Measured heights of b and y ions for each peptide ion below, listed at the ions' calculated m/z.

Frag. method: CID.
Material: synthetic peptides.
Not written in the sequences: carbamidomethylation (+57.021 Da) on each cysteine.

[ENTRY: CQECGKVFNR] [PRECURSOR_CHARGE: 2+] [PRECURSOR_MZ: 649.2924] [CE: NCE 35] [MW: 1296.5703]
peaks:
pico m/z 289.096, int. 42.0 b2
pico m/z 418.139, int. 35.0 b3
pico m/z 436.230, int. 100.0 y3
pico m/z 440.727, int. 18.0 y7^2
pico m/z 505.248, int. 14.0 y8^2
pico m/z 535.299, int. 93.0 y4
pico m/z 562.237, int. 5.0 b9^2
pico m/z 569.277, int. 18.0 y9^2
pico m/z 578.170, int. 20.0 b4
pico m/z 635.191, int. 8.0 b5
pico m/z 663.394, int. 13.0 y5
pico m/z 720.415, int. 52.0 y6
pico m/z 763.286, int. 18.0 b6
pico m/z 862.355, int. 30.0 b7
pico m/z 880.446, int. 86.0 y7
pico m/z 1009.488, int. 90.0 y8
pico m/z 1123.466, int. 8.0 b9

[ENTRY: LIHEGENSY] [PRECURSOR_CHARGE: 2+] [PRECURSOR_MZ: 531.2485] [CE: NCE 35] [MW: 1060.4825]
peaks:
pico m/z 182.081, int. 54.5 y1
pico m/z 227.175, int. 4.5 b2
pico m/z 247.142, int. 2.3 b4^2
pico m/z 269.113, int. 29.5 y2
pico m/z 364.234, int. 13.6 b3
pico m/z 383.156, int. 11.4 y3
pico m/z 397.196, int. 4.5 b7^2
pico m/z 418.164, int. 15.9 y7^2
pico m/z 440.712, int. 100.0 b8^2
pico m/z 474.707, int. 6.8 y8^2
pico m/z 493.277, int. 13.6 b4
pico m/z 512.199, int. 2.3 y4
pico m/z 550.298, int. 6.8 b5
pico m/z 569.220, int. 2.3 y5
pico m/z 679.341, int. 22.7 b6
pico m/z 698.263, int. 6.8 y6
pico m/z 793.384, int. 47.7 b7
pico m/z 835.322, int. 13.6 y7
pico m/z 880.416, int. 97.7 b8

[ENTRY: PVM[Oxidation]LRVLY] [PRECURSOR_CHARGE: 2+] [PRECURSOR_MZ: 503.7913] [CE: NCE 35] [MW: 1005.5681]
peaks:
pico m/z 182.081, int. 17.0 y1
pico m/z 197.128, int. 17.0 b2
pico m/z 295.165, int. 9.0 y2
pico m/z 307.178, int. 14.0 b5^2
pico m/z 344.164, int. 16.0 b3
pico m/z 356.712, int. 37.0 b6^2
pico m/z 394.234, int. 1.0 y3
pico m/z 405.731, int. 2.0 y6^2
pico m/z 413.254, int. 100.0 b7^2
pico m/z 455.265, int. 5.0 y7^2
pico m/z 457.248, int. 4.0 b4
pico m/z 550.335, int. 12.0 y4
pico m/z 613.349, int. 10.0 b5
pico m/z 663.419, int. 25.0 y5
pico m/z 712.417, int. 24.0 b6
pico m/z 810.454, int. 69.0 y6
pico m/z 825.502, int. 26.0 b7
pico m/z 909.523, int. 9.0 y7

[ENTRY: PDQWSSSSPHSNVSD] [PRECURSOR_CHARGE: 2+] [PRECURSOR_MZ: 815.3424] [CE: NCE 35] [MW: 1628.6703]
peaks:
pico m/z 341.146, int. 16.1 b3
pico m/z 421.686, int. 1.8 y8^2
pico m/z 465.202, int. 3.6 y9^2
pico m/z 508.718, int. 3.6 y10^2
pico m/z 521.220, int. 5.4 y5
pico m/z 527.225, int. 16.1 b4
pico m/z 552.234, int. 3.6 y11^2
pico m/z 555.236, int. 3.6 b10^2
pico m/z 598.752, int. 8.9 b11^2
pico m/z 614.257, int. 16.1 b5
pico m/z 645.273, int. 7.1 y12^2
pico m/z 655.773, int. 25.0 b12^2
pico m/z 658.279, int. 19.6 y6
pico m/z 701.289, int. 16.1 b6
pico m/z 705.308, int. 66.1 b13^2
pico m/z 709.303, int. 17.9 y13^2
pico m/z 748.824, int. 100.0 b14^2
pico m/z 755.332, int. 64.3 y7
pico m/z 766.816, int. 16.1 y14^2
pico m/z 788.321, int. 28.6 b7
pico m/z 842.364, int. 25.0 y8
pico m/z 875.353, int. 10.7 b8
pico m/z 929.396, int. 25.0 y9
pico m/z 972.406, int. 5.4 b9
pico m/z 1016.428, int. 35.7 y10
pico m/z 1103.460, int. 48.2 y11
pico m/z 1109.465, int. 14.3 b10
pico m/z 1196.497, int. 5.4 b11
pico m/z 1289.539, int. 17.9 y12
pico m/z 1310.540, int. 3.6 b12
pico m/z 1417.598, int. 3.6 y13
pico m/z 1532.625, int. 3.6 y14

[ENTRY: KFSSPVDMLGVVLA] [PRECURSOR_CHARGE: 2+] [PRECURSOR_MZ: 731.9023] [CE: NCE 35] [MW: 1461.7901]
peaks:
pico m/z 302.207, int. 9.0 y3
pico m/z 363.203, int. 2.0 b3
pico m/z 401.276, int. 2.0 y4
pico m/z 450.235, int. 6.0 b4
pico m/z 458.297, int. 4.0 y5
pico m/z 503.257, int. 3.0 b9^2
pico m/z 531.768, int. 3.0 b10^2
pico m/z 547.287, int. 2.0 b5
pico m/z 571.381, int. 5.0 y6
pico m/z 581.302, int. 24.0 b11^2
pico m/z 630.836, int. 100.0 b12^2
pico m/z 646.356, int. 6.0 b6
pico m/z 687.378, int. 62.0 b13^2
pico m/z 702.422, int. 6.0 y7
pico m/z 761.383, int. 4.0 b7
pico m/z 817.449, int. 2.0 y8
pico m/z 892.423, int. 8.0 b8
pico m/z 1005.507, int. 17.0 b9
pico m/z 1013.570, int. 6.0 y10
pico m/z 1062.529, int. 6.0 b10
pico m/z 1100.602, int. 2.0 y11
pico m/z 1161.597, int. 44.0 b11
pico m/z 1260.666, int. 43.0 b12

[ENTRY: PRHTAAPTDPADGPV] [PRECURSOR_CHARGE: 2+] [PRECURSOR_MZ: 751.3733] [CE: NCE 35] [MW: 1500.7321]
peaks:
pico m/z 254.161, int. 1.0 b2
pico m/z 272.160, int. 3.0 y3
pico m/z 387.187, int. 2.0 y4
pico m/z 391.220, int. 2.0 b3
pico m/z 474.238, int. 3.0 b9^2
pico m/z 555.277, int. 66.0 y6
pico m/z 558.283, int. 2.0 b11^2
pico m/z 563.305, int. 8.0 b5
pico m/z 615.797, int. 47.0 b12^2
pico m/z 624.796, int. 1.0 y13^2
pico m/z 634.342, int. 36.0 b6
pico m/z 644.307, int. 7.0 b13^2
pico m/z 670.304, int. 3.0 y7
pico m/z 692.834, int. 6.0 b14^2
pico m/z 702.847, int. 7.0 y14^2
pico m/z 832.442, int. 3.0 b8
pico m/z 868.405, int. 22.0 y9
pico m/z 939.442, int. 7.0 y10
pico m/z 947.469, int. 100.0 b9
pico m/z 1010.479, int. 2.0 y11
pico m/z 1115.559, int. 6.0 b11
pico m/z 1230.586, int. 16.0 b12
pico m/z 1248.585, int. 2.0 y13
pico m/z 1287.608, int. 3.0 b13

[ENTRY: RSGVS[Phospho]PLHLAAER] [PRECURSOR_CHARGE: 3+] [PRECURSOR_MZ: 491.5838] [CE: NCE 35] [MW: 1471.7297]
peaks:
pico m/z 175.119, int. 11.0 y1
pico m/z 223.622, int. 4.0 y4^2
pico m/z 244.140, int. 5.0 b2
pico m/z 280.164, int. 2.0 y5^2
pico m/z 284.118, int. 10.0 b5^2
pico m/z 301.162, int. 2.0 b3
pico m/z 304.162, int. 4.0 y2
pico m/z 348.693, int. 94.0 y6^2
pico m/z 375.199, int. 18.0 y3
pico m/z 389.186, int. 11.0 b7^2
pico m/z 400.230, int. 15.0 b4
pico m/z 405.235, int. 6.0 y7^2
pico m/z 446.236, int. 72.0 y4
pico m/z 453.761, int. 100.0 y8^2
pico m/z 457.716, int. 58.0 b8^2
pico m/z 514.258, int. 6.0 b9^2
pico m/z 537.261, int. 8.0 y9^2
pico m/z 549.776, int. 12.0 b10^2
pico m/z 559.320, int. 91.0 y5
pico m/z 567.229, int. 5.0 b5
pico m/z 585.295, int. 5.0 b11^2
pico m/z 586.795, int. 2.0 y10^2
pico m/z 615.306, int. 7.0 y11^2
pico m/z 649.816, int. 6.0 b12^2
pico m/z 658.822, int. 6.0 y12^2
pico m/z 664.281, int. 2.0 b6
pico m/z 696.379, int. 23.0 y6
pico m/z 777.365, int. 12.0 b7
pico m/z 809.463, int. 2.0 y7

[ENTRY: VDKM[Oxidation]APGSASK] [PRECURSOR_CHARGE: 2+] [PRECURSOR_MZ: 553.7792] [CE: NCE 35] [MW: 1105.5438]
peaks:
pico m/z 215.103, int. 1.0 b2
pico m/z 234.145, int. 4.0 y2
pico m/z 305.182, int. 3.0 y3
pico m/z 343.198, int. 8.0 b3
pico m/z 392.214, int. 2.0 y4
pico m/z 437.210, int. 3.0 b9^2
pico m/z 446.731, int. 100.0 y9^2
pico m/z 449.235, int. 3.0 y5
pico m/z 480.726, int. 3.0 b10^2
pico m/z 490.233, int. 12.0 b4
pico m/z 504.245, int. 28.0 y10^2
pico m/z 546.288, int. 40.0 y6
pico m/z 561.270, int. 7.0 b5
pico m/z 617.325, int. 29.0 y7
pico m/z 658.323, int. 1.0 b6
pico m/z 764.361, int. 35.0 y8
pico m/z 873.413, int. 3.0 b9
pico m/z 892.456, int. 4.0 y9
pico m/z 960.445, int. 4.0 b10

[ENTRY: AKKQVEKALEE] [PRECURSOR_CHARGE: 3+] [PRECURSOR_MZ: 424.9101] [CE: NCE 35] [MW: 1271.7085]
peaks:
pico m/z 148.060, int. 19.0 y1
pico m/z 200.139, int. 3.0 b2
pico m/z 228.650, int. 2.0 b4^2
pico m/z 277.103, int. 1.0 y2
pico m/z 278.184, int. 3.0 b5^2
pico m/z 328.234, int. 3.0 b3
pico m/z 342.706, int. 3.0 b6^2
pico m/z 390.187, int. 2.0 y3
pico m/z 406.753, int. 8.0 b7^2
pico m/z 409.219, int. 5.0 y7^2
pico m/z 442.272, int. 5.0 b8^2
pico m/z 456.293, int. 2.0 b4
pico m/z 473.248, int. 2.0 y8^2
pico m/z 498.814, int. 24.0 b9^2
pico m/z 537.295, int. 14.0 y9^2
pico m/z 555.361, int. 4.0 b5
pico m/z 563.335, int. 100.0 b10^2
pico m/z 589.319, int. 3.0 y5
pico m/z 601.343, int. 3.0 y10^2
pico m/z 684.404, int. 2.0 b6
pico m/z 718.362, int. 3.0 y6

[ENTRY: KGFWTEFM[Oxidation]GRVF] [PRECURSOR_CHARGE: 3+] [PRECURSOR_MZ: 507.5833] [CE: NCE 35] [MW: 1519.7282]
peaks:
pico m/z 166.086, int. 10.0 y1
pico m/z 167.100, int. 1.0 b3^2
pico m/z 265.155, int. 4.0 y2
pico m/z 313.160, int. 36.0 y5^2
pico m/z 333.192, int. 3.0 b3
pico m/z 375.184, int. 4.0 b6^2
pico m/z 386.694, int. 100.0 y6^2
pico m/z 421.256, int. 3.0 y3
pico m/z 448.719, int. 17.0 b7^2
pico m/z 451.215, int. 6.0 y7^2
pico m/z 478.277, int. 100.0 y4
pico m/z 519.271, int. 14.0 b4
pico m/z 522.236, int. 41.0 b8^2
pico m/z 550.747, int. 2.0 b9^2
pico m/z 594.779, int. 7.0 y9^2
pico m/z 620.319, int. 11.0 b5
pico m/z 625.313, int. 57.0 y5
pico m/z 628.798, int. 12.0 b10^2
pico m/z 668.313, int. 2.0 y10^2
pico m/z 678.332, int. 89.0 b11^2
pico m/z 696.824, int. 2.0 y11^2
pico m/z 749.362, int. 80.0 b6
pico m/z 772.381, int. 21.0 y6
pico m/z 896.430, int. 21.0 b7
pico m/z 901.424, int. 2.0 y7

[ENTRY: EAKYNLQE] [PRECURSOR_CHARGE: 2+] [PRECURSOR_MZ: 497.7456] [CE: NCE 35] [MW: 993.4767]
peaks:
pico m/z 148.060, int. 6.0 y1
pico m/z 201.087, int. 19.0 b2
pico m/z 276.119, int. 8.0 y2
pico m/z 329.182, int. 3.0 b3
pico m/z 360.190, int. 2.0 b6^2
pico m/z 389.203, int. 8.0 y3
pico m/z 397.706, int. 65.0 y6^2
pico m/z 424.219, int. 41.0 b7^2
pico m/z 433.224, int. 7.0 y7^2
pico m/z 492.245, int. 7.0 b4
pico m/z 606.288, int. 3.0 b5
pico m/z 666.309, int. 9.0 y5
pico m/z 719.372, int. 15.0 b6
pico m/z 794.404, int. 100.0 y6
pico m/z 847.431, int. 24.0 b7
pico m/z 865.441, int. 3.0 y7